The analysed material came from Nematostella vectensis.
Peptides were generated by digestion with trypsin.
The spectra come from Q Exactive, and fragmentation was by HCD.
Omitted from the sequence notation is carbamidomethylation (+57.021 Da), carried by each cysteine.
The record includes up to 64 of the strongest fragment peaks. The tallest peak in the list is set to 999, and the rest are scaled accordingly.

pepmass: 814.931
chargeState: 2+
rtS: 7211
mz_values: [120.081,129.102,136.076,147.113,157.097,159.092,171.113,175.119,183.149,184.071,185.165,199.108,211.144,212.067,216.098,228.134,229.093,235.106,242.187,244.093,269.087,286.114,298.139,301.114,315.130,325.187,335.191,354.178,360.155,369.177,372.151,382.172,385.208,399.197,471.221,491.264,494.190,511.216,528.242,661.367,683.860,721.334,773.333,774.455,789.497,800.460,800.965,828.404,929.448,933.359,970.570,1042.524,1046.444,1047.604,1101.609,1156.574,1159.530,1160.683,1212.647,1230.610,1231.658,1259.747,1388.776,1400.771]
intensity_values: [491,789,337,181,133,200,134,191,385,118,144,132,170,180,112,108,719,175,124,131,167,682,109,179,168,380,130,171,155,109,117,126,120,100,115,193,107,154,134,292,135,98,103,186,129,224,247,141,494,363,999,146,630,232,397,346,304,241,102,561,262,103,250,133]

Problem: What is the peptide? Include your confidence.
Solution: NNGLEMPVLGLGTWK [near certain, 99%]

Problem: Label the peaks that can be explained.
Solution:
147.113 y1
491.264 y4
661.367 y6
774.455 y7
970.570 y9
1101.609 y10
1400.771 y13
229.093 b2
286.114 b3
399.197 b4
528.242 b5
129.102 y1-H2O
1212.647 y11-H2O
212.067 b2-NH3
269.087 b3-NH3
382.172 b4-NH3
511.216 b5-NH3
228.134 int. GLG
159.092 immonium W

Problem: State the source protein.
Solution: NADP-dependent oxidoreductase domain-containing protein (NEMVEDRAFT_v1g181888, A7RTW5), residues 7 to 21 (shared; other genes: 1).

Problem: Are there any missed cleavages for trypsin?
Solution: It has none.